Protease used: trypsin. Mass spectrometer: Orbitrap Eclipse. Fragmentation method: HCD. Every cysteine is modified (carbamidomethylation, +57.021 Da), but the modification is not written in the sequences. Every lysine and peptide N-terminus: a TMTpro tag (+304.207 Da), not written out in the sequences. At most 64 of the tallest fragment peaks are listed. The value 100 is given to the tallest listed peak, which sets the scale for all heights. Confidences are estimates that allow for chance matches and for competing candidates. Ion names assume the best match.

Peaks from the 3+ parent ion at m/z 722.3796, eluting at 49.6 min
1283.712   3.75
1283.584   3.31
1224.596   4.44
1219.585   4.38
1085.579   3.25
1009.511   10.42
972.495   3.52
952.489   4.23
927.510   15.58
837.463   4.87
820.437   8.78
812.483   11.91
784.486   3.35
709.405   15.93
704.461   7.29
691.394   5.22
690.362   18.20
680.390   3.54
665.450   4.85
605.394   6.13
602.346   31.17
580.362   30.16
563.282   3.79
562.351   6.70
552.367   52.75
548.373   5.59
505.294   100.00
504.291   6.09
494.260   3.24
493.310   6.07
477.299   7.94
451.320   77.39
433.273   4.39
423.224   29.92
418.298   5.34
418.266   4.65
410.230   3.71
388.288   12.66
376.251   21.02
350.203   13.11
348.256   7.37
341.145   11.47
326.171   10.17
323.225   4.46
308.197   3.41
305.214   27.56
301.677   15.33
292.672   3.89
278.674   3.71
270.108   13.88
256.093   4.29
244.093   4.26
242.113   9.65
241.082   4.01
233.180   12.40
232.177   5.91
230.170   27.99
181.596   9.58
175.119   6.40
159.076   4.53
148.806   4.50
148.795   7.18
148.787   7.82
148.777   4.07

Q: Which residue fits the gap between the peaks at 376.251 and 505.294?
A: Spacing 129.043 -> glutamate (E), residue mass 129.043.

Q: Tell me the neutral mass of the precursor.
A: 2164.117 Da, the result of (m/z minus 1.00728) times 3.

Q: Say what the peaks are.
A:
y1 +K 451.320
y2 +E 580.362
y3 +E 709.405
y4 +Q 837.463
y5 +D 952.489
y6 +G 1009.511
b1 +A 376.251
b2 +E 505.294
b3 +P 602.346
b5 +PL 812.483
b6 +N(deam) 927.510
b8 +AS 1085.579
y2-H2O 562.351
y3-H2O 691.394
y4-NH3 820.437
y4-H2O^2 410.230
a1 348.256
a2 477.299
a5 784.486
internal AS 159.076
internal DQ 244.093
internal PPL 308.197
internal PLN(deam) 326.171
internal PPLN(deam) 423.224
internal PPLN(deam)A 494.260
tag ion 305.214

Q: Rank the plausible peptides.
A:
* AEPPLN(deam)ASAGDQEEK 99%

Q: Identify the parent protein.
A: Hypoxia up-regulated protein 1 (Hyou1, Q9JKR6), residues 926 to 940.

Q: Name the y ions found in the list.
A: y1, y2, y3, y4, y5 and y6.

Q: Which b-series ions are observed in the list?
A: b1, b2, b3, b5, b6 and b8.

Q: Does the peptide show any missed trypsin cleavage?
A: No, none.